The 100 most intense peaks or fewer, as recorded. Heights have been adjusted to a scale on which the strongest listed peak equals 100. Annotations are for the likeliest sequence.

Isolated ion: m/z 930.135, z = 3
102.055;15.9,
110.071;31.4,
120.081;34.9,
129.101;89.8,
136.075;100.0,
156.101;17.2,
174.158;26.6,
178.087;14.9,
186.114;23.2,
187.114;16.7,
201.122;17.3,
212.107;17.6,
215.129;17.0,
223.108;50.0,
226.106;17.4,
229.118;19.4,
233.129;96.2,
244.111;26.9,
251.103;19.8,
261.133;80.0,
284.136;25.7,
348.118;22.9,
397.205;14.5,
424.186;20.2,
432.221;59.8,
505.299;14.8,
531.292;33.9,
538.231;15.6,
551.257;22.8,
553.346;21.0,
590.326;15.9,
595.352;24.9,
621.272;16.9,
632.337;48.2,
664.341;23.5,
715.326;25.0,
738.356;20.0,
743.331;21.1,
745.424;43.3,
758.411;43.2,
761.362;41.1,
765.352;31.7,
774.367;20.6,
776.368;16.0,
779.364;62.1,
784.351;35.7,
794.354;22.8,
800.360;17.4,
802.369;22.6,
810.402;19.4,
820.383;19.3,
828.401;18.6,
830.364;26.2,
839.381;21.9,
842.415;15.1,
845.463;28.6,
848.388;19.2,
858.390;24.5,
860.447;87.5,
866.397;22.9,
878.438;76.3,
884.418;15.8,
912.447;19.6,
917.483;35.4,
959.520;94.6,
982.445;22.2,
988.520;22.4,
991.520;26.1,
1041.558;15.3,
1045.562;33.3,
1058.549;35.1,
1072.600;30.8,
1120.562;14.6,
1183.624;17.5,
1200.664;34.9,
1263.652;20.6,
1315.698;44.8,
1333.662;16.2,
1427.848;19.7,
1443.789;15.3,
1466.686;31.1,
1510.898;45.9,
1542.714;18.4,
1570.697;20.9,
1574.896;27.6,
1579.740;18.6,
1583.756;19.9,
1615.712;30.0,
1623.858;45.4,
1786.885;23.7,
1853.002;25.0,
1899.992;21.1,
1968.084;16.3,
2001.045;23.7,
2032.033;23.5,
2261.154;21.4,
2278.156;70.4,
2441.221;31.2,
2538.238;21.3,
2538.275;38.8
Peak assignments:
- 432.221: y4
- 531.292: y5
- 632.337: y6
- 745.424: y7
- 860.447: y8
- 959.520: y9
- 1072.600: y10
- 1200.664: y11
- 1315.698: y12
- 1443.789: y13
- 1899.992: y17
- 2001.045: y18
- 2278.156: y20
- 2441.221: y21
- 2538.275: y22
- 251.103: b2
- 1183.624: y11-NH3
- 2261.154: y20-NH3
- 1570.697: b13-H2O
- 1120.562: b19-H2O^2+
- 223.108: a2
- 424.186: int PYY
- 538.231: int PYYN
- 136.075: imm. Y
Proposed peptide: YSPYYNTIDDLKDQIVDLTVGNNK
ID confidence: highly likely
Molecular formula: C124H190N30O43
Explained intensity: 32%
Bonds covered: 15 of 23
Cleavage: one end was not made by the enzyme

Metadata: Enzyme used for proteolysis: trypsin.